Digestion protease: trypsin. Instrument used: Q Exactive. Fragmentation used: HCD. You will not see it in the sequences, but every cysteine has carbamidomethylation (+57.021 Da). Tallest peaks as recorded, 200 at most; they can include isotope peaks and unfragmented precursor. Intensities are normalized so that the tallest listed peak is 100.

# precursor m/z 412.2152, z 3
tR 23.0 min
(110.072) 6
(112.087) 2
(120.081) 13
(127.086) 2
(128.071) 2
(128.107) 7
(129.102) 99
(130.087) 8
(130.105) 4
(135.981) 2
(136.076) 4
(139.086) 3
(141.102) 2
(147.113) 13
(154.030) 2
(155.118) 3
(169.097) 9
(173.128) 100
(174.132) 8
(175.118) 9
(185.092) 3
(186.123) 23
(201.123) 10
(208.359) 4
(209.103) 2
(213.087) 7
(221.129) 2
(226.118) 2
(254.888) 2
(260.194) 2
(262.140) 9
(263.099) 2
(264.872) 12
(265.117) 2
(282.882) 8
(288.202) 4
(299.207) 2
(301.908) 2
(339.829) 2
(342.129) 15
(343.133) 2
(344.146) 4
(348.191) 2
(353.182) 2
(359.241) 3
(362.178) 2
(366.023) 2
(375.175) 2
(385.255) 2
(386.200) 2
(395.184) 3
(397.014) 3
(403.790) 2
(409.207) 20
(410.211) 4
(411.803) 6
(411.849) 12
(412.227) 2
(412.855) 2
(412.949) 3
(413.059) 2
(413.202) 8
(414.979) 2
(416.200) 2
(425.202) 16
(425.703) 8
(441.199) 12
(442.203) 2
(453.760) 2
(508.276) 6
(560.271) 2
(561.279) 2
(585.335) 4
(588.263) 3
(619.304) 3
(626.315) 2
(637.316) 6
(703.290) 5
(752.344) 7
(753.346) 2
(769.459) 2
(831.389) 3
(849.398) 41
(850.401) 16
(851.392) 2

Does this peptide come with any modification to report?
No reportable modification.

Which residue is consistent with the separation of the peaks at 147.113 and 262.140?
Observed difference: 115.027. Matching residue: aspartate (D). Residue mass: 115.027.

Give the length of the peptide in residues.
Residue count: 11.

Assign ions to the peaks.
147.113 = y1 | 262.140 = y2 | 409.207 = y3 | 508.276 = y4 | 637.316 = y5 | 752.344 = y6 | 849.398 = y7 | 425.202 = y7(2+) | 201.123 = b2 | 129.102 = y1-18 | 130.087 = y1-17 | 619.304 = y5-18 | 831.389 = y7-18 | 416.200 = y7-18(2+) | 173.128 = a2 | 185.092 = int. PD-28 | 186.123 = int. GK | 213.087 = int. PD | 299.207 = int. LGK | 342.129 = int. PDE | 344.146 = int. DEV | 441.199 = int. PDEV | 588.263 = int. PDEVF | 703.290 = int. PDEVFD | 120.081 = immonium F | 130.105 = y1-18 isotope | 174.132 = a2 isotope | 343.133 = int. PDE isotope | 410.211 = y3 isotope | 425.703 = y7(2+) isotope | 442.203 = int. PDEV isotope | 753.346 = y6 isotope | 850.401 = y7 isotope

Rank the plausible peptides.
SLGKPDEVFDK - confident, 99%

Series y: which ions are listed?
y1, y2, y3, y4, y5, y6 and y7.

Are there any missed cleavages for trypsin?
Zero missed sites.

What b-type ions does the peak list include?
b2.

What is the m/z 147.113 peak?
m/z 147.113, ion y1, the last residue (K), charge 1+.